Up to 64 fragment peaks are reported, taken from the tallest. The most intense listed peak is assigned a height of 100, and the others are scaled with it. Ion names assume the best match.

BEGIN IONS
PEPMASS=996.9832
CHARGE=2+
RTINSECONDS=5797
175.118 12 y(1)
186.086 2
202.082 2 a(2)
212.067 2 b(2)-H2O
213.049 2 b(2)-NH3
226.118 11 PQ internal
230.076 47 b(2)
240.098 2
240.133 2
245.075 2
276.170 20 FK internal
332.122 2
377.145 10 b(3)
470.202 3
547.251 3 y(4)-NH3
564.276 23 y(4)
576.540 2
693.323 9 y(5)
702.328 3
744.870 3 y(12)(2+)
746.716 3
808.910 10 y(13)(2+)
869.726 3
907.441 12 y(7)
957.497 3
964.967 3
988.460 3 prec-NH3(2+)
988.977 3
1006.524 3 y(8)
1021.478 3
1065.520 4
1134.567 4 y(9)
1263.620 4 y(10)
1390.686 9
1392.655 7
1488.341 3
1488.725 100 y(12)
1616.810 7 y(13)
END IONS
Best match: DNFKPQEQVTLEPYER
Confidence: 99%
Formula: C88H133N23O30; Calculated monoisotopic mass: 1991.9589 Da; Error: -3.5 ppm; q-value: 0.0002; Precursor neutral mass: 1991.952 Da

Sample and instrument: Shipboard incubation experiments with natural coastal Antarctic phytoplankton communities tested whether zinc, iron and vitamin B12 limit growth. Seawater was amended with iron, zinc, B12, combinations, or the iron chelator desferrioxamine B, and the biomass was analysed by metaproteomics to detect zinc and iron stress proteins. Conditions of this sample: organism: marine phytoplankton community (marine metagenome); material: seawater particulate biomass on GFF filter; setting: coastal Antarctic surface ocean, shipboard incubation. Proteins were subjected to digestion with trypsin. Which instrument? Orbitrap Fusion.